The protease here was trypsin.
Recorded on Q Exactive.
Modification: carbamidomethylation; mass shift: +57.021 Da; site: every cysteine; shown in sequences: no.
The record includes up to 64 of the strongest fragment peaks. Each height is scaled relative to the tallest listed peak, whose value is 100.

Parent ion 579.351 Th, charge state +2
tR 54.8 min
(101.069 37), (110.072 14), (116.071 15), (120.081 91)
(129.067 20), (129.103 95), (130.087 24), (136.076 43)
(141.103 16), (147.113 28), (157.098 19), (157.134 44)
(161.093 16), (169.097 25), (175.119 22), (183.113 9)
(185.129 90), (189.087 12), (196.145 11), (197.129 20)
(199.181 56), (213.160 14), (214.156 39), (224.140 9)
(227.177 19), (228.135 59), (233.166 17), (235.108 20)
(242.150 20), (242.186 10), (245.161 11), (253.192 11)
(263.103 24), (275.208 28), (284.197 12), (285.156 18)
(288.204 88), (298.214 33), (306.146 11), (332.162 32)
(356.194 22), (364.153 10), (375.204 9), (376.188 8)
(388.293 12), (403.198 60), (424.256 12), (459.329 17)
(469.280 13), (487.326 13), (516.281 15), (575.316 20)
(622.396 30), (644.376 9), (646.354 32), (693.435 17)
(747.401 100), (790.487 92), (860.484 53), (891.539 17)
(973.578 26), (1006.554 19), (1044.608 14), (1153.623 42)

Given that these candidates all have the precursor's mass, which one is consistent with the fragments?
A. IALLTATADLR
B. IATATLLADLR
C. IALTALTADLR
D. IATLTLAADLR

Option A.

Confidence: 99%
Ions assigned: 157.134 -> a2 | 175.119 -> y1 | 185.129 -> b2 | 288.204 -> y2 | 298.214 -> b3 | 575.316 -> y5 | 646.354 -> y6 | 747.401 -> y7 | 860.484 -> y8 | 973.578 -> y9 | 1044.608 -> y10